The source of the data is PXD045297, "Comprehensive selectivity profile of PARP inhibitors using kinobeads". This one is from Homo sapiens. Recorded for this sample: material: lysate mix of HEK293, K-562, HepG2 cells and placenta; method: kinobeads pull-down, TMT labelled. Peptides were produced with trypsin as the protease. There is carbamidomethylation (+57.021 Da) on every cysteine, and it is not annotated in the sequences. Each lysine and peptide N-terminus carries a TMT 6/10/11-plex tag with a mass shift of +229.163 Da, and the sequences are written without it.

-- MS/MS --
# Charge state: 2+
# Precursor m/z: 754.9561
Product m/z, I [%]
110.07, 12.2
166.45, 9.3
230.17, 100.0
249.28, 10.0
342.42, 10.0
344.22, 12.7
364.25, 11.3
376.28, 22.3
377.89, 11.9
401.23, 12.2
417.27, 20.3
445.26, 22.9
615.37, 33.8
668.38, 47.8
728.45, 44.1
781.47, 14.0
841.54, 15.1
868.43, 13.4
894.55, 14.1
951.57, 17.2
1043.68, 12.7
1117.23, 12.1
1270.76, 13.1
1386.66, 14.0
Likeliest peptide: TGNLLLYEK 95%
PTMs: only the fixed ones | Chemical formula: C64[13C]8H119N13[15N]2O19 | Calculated mass: 1507.9016 Da | Error: -2.6 ppm | Matched intensity: 57% | Backbone bonds with an ion: 4 of 8 | From protein: Protocadherin beta-5 (PCDHB5, Q9Y5E4) | Protein positions: 81-89 | Protein's organism: Homo sapiens | Neutral mass: 1507.898 Da | Order not shown by the fragments: T1-L4, Y7-E8
Identified fragments:
- y1, 376.28
- y3, 668.38
- y4, 781.47
- y5, 894.55
- b4, 615.37
- b5, 728.45
- b6, 841.54
- intact tag, 230.17